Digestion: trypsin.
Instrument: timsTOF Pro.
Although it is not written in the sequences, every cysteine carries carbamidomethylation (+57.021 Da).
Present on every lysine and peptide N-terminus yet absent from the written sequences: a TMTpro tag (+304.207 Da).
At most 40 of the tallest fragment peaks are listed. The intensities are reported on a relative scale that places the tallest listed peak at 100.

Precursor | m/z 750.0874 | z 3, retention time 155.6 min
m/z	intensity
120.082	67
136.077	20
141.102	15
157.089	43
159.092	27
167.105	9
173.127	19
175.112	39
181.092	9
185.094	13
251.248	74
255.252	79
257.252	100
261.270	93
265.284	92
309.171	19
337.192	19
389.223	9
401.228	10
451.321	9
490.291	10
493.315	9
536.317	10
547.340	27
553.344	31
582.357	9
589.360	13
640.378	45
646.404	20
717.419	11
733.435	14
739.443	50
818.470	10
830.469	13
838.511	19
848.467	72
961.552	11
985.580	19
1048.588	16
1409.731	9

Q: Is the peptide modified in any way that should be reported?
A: No, nothing to report.

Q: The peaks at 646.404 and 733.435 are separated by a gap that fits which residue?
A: Measured gap 87.031 versus residue mass 87.032: a match to serine (S).

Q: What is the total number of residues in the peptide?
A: 18 residues in total.

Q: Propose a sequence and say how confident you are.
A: ELVSDLSSQFVVSPPALR
Confidence: 99%

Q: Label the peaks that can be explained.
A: 848.467 b5, 120.082 imm. F, 739.443 y7, 640.378 y6, 553.344 y5, 547.340 b2, 646.404 b3, 838.511 y8, 985.580 y9, 1048.588 b7, 733.435 b4, 961.552 b6, 536.317 y5-NH3